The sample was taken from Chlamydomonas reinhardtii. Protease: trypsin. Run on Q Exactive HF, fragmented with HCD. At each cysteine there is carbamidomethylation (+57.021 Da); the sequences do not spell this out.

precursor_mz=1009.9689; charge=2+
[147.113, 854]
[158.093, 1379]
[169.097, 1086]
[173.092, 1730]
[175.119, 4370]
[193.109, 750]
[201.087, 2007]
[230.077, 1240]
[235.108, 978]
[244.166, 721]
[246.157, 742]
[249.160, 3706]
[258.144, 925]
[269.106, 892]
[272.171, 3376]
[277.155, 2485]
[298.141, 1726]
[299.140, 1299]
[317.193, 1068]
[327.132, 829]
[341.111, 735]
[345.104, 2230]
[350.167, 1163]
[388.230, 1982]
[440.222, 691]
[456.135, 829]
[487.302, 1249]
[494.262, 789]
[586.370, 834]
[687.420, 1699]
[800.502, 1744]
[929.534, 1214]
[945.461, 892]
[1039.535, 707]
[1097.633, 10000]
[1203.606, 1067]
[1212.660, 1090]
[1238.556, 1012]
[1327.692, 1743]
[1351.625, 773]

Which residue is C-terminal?
It is arginine (R).

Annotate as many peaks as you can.
| m/z | ion |
|---|---|
| 175.119 | y1 |
| 246.157 | y2 |
| 317.193 | y3 |
| 388.230 | y4 |
| 487.302 | y5 |
| 586.370 | y6 |
| 687.420 | y7 |
| 800.502 | y8 |
| 929.534 | y9 |
| 1097.633 | y11 |
| 1212.660 | y12 |
| 1327.692 | y13 |
| 201.087 | b2 |
| 158.093 | y1-NH3 |
| 173.092 | a2 |
| 169.097 | int. PA |
| 230.077 | int. GGD |
| 298.141 | int. PAE |
| 345.104 | int. GGDD |

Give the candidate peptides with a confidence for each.
AEGGDDFDDPAELTVVAAAR
How sure: almost certain
Not ruled out: -